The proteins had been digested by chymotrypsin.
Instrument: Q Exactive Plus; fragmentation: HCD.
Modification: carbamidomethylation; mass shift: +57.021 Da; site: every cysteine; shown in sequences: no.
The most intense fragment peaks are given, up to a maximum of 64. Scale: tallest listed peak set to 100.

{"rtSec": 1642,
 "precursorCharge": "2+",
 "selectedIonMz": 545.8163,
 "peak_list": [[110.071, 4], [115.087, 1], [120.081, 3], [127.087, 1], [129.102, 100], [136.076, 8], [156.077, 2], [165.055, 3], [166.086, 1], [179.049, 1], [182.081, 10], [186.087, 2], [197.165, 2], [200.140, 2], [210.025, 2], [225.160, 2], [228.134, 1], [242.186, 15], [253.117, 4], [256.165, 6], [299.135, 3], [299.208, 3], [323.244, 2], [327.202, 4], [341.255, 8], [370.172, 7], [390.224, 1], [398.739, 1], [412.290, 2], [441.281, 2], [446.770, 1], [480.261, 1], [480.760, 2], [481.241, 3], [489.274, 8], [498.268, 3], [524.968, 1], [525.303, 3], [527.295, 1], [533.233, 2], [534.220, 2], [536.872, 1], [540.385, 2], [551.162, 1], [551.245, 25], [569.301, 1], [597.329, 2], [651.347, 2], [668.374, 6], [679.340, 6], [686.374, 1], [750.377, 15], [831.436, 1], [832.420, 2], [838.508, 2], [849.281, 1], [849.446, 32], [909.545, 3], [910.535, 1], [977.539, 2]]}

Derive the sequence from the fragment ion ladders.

Neutral mass 1089.618 Da (precursor m/z 545.8163, 2+).

In the y series, reading runs from the C-terminus and begins at water plus a proton (19.018):
y1 182.081: +163.063 = Y
y2 253.117: +71.036 = A
y? 551.245: +298.128 = a gap of unknown composition
y? 679.340: +128.095 = K
y? 750.377: +71.037 = A
y? 849.446: +99.069 = V
y? 977.539: +128.093 = K
From the last y ion to the whole peptide (MH+): 113.09 = L/I

In the b series, reading runs from the N-terminus and begins at a proton (1.007):
b2 242.186: +241.179 = perhaps K + L/I (order unknown)
b3 341.255: +99.069 = V
b4 412.290: +71.035 = A
b5 540.385: +128.095 = K
b? 838.508: +298.123 = a gap of unknown composition
b? 909.545: +71.037 = A
(MH+ - H2O) less the final b ion: 163.07 = Y

From these steps alone: LKVAK(298.123 Da)AY. Each L may be isoleucine.

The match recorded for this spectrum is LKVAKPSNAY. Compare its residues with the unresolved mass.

PSN weighs 298.128, for the gap of 298.123.
Peptide mass: 1089.618 Da (calculated).

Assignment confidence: 99%
Labelled peaks: 136.076 immonium Y | 182.081 y1 | 186.087 int(NA) | 200.140 int(AK) | 225.160 b2-NH3 | 242.186 b2 | 253.117 y2 | 299.135 int(PSN) | 299.208 int(KVA) | 323.244 b3-H2O | 341.255 b3 | 370.172 int(PSNA) | 412.290 b4 | 446.770 b9-NH3(2+) | 480.760 y9-NH3(2+) | 489.274 y9(2+) | 533.233 y5-H2O | 534.220 y5-NH3 | 540.385 b5 | 551.245 y5 | 679.340 y6 | 750.377 y7 | 831.436 y8-H2O | 832.420 y8-NH3 | 838.508 b8 | 849.446 y8 | 909.545 b9 | 977.539 y9